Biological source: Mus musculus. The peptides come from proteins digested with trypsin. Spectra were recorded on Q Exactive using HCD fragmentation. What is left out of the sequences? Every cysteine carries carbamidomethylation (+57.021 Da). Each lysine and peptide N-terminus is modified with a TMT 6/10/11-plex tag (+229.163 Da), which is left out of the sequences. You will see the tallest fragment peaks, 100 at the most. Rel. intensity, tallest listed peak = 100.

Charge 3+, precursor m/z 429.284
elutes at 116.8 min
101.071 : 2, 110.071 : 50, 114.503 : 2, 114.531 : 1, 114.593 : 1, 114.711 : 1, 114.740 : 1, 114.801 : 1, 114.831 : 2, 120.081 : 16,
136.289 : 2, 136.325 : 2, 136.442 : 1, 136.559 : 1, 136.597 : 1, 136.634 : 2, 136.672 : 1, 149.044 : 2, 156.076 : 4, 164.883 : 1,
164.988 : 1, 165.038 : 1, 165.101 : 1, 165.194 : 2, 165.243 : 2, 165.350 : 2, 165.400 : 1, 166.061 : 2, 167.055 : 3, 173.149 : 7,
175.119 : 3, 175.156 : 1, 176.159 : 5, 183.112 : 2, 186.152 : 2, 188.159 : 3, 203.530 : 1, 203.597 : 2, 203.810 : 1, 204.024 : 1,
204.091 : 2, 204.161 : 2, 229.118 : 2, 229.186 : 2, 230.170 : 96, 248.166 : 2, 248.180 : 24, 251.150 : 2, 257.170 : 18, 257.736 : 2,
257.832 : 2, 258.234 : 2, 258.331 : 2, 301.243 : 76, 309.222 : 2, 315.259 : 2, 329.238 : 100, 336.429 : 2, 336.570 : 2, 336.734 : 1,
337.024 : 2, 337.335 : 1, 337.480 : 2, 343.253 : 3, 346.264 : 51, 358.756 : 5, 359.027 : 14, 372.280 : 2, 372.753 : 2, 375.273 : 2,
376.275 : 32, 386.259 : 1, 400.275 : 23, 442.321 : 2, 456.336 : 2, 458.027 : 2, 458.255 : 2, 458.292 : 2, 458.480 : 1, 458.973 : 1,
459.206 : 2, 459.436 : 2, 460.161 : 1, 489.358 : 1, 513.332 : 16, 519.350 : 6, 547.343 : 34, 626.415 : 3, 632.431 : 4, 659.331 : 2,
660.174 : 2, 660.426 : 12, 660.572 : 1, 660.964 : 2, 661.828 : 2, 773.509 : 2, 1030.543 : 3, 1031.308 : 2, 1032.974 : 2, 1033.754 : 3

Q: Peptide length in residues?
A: 7 residues.

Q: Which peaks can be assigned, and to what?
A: 329.238 (b1), 230.170 (tag ion), 301.243 (a1), 110.071 (Imm-H), 547.343 (b3), 376.275 (y1), 400.275 (b2), 257.170 (y2 2+), 120.081 (Imm-F), 513.332 (y2), 660.426 (b4), 519.350 (a3), 632.431 (a4), 626.415 (y3), 773.509 (b5), 372.280 (a2), 251.150 (int(LH))

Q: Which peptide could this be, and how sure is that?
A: VAFLLHK
Confidence in the match: good

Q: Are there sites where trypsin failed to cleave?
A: No.

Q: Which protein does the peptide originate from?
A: Centromere protein L (Cenpl, Q3U3S3), residues 65 to 71 (other genes whose proteins hold it: 1).

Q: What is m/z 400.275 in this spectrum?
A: m/z 400.275 is labelled b2, which refers to the first 2 residues (VA), charge 1+.